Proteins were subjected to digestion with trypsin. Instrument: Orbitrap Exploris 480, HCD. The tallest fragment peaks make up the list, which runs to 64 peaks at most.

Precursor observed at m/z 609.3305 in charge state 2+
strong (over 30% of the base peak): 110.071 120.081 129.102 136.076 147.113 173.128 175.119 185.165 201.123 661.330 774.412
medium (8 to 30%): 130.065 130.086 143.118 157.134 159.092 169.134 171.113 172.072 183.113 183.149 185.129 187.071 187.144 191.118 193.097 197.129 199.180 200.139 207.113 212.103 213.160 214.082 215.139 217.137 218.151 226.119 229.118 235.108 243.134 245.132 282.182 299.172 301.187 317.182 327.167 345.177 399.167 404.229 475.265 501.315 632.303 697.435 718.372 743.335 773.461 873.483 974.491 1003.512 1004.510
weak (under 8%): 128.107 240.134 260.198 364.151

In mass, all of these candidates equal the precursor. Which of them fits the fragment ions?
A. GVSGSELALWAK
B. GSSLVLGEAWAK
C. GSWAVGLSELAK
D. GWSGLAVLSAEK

Best fit: B

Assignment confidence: 0.99
Interpreted peaks: y1-H2O+ at 129.102; y1-NH3+ at 130.086; y1+ at 147.113; imm W at 159.092; y2-H2O+ at 200.139; y2-NH3+ at 201.123; b3-H2O+ at 214.082; y2+ at 218.151; a4+ at 317.182; b4-H2O+ at 327.167; b4+ at 345.177; y3+ at 404.229; y4+ at 475.265; y6+ at 661.330; y7+ at 774.412; y8+ at 873.483